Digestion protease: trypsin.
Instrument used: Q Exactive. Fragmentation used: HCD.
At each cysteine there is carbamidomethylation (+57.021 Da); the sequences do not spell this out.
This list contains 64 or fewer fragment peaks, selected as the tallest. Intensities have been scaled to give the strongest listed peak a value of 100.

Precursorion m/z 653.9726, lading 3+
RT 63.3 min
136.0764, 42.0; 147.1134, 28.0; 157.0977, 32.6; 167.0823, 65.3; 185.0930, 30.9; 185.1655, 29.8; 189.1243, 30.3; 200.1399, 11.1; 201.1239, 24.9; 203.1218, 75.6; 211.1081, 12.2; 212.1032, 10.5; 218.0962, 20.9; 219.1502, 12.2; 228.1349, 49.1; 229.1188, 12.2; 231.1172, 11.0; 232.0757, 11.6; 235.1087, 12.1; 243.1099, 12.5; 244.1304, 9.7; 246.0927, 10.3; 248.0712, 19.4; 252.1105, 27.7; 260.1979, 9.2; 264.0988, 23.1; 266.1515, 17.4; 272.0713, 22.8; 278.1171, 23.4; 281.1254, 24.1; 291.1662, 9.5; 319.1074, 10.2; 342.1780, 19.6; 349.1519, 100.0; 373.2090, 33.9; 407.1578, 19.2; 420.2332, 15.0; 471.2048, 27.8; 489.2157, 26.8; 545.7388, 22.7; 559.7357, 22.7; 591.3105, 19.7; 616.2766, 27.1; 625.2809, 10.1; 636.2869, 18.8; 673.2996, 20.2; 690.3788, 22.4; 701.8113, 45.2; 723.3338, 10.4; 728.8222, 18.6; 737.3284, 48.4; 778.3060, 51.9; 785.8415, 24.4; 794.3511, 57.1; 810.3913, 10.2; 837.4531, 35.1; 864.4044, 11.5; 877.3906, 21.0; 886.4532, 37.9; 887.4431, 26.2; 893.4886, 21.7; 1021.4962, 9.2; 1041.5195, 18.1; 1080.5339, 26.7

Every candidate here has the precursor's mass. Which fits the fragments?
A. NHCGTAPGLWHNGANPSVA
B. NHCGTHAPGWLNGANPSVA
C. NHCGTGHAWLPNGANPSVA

B fits best.

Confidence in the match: very high
Fragment annotation: 189.1243: y2+ +VA, 373.2090: y4+ +PS, 252.1105: b2+ +NH, 778.3060: b7+, 559.7357: b10++ +PGW, 616.2766: b11++ +L, 673.2996: b12++ +N, 701.8113: b13++ +G, 737.3284: b14++ +A, 794.3511: b15++ +N, 728.8222: b14-NH3++, 785.8415: b15-NH3++, 877.3906: b17-H2O++, 243.1099: int NGA, 319.1074: int CGT